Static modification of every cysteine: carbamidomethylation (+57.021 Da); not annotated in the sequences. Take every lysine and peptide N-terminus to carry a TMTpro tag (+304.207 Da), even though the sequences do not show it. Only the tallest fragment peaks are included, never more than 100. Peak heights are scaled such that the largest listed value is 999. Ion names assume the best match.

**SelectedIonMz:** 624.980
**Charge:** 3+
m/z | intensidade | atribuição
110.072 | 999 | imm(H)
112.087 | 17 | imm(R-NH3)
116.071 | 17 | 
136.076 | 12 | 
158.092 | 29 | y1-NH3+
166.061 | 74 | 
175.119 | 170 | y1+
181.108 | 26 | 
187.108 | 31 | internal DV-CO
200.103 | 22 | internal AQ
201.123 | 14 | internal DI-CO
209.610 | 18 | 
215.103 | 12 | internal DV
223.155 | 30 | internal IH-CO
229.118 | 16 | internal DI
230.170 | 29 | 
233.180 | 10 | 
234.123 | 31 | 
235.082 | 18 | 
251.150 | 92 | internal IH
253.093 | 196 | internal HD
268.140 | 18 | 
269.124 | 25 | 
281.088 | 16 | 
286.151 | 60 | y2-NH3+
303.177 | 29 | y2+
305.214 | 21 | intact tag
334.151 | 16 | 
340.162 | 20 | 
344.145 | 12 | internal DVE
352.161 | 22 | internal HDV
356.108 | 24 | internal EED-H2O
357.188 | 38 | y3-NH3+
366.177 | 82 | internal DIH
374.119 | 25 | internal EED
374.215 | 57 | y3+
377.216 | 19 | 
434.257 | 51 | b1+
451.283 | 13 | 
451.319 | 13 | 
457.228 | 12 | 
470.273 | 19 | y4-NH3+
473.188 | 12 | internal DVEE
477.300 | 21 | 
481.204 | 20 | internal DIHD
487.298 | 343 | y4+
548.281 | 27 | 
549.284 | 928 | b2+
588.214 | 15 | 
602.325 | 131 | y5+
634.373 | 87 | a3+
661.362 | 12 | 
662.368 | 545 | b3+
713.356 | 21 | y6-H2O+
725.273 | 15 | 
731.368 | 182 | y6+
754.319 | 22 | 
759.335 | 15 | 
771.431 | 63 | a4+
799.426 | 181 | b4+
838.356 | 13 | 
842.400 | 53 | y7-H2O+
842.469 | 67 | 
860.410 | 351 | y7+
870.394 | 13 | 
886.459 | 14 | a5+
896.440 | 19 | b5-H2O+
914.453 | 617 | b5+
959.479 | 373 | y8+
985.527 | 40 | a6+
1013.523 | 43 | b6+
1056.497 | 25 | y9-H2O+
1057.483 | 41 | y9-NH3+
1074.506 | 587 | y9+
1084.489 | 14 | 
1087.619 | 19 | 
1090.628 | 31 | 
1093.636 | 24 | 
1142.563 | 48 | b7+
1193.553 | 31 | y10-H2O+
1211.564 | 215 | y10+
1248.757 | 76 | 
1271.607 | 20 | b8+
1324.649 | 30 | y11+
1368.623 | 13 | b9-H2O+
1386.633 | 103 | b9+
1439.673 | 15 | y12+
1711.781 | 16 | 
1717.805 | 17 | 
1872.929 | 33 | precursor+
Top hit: EDIHDVEEDLAQR
Reliability: 0.99
PTMs: only the fixed ones; Molecular formula: C72[13C]7H126N20[15N]2O30; Precursor neutral mass: 1871.918 Da

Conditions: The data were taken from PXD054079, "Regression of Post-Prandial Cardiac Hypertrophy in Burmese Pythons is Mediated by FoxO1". The sample was prepared from Python bivittatus. The sample: material: heart ventricle tissue; mixed: pooled feeding timepoints (TMT multiplex). Digestion of the proteins employed trypsin. Source instrument: Q Exactive HF-X. The peak lists were processed by MaxQuant, which moves fragments of known charge to their 1+ m/z.